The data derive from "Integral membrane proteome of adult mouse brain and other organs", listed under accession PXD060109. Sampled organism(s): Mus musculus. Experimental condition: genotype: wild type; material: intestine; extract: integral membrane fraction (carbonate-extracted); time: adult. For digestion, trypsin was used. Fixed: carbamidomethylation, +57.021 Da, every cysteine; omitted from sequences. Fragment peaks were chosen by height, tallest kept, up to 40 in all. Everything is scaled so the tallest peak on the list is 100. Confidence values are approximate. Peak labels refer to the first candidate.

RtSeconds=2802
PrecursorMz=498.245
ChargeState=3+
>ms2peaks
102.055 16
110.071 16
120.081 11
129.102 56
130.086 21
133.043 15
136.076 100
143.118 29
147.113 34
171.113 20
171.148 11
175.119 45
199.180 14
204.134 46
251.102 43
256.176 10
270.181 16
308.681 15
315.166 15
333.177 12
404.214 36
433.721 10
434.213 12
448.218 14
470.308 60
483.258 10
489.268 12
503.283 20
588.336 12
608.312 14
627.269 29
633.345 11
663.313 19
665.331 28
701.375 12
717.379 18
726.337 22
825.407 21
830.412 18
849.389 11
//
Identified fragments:
ion	m/z
E immonium	102.055
y_1-H2O	129.102
y_1-NH3	130.086
C(cam) immonium	133.043
Y immonium	136.076
LG-CO internal	143.118
y_1	147.113
LG internal	171.113
y_2	204.134
y_3-H2O	315.166
y_3	333.177
y_4	404.214
b_3	434.213
y_5	503.283
y_11^2	608.312
y_6	663.313
y_12^2	665.331
b_6	701.375
b_7	830.412
Possible peptides:
1) YNRPLGECVAEGK 0.99
Calculated monoisotopic mass: 1491.7140 Da | Bonds covered: 10 of 12 | Source protein: Receptor tyrosine-protein kinase erbB-3 (Erbb3, Q61526) | Measured neutral mass: 1491.713 Da | Order not fixed by the main ion series: P4-G6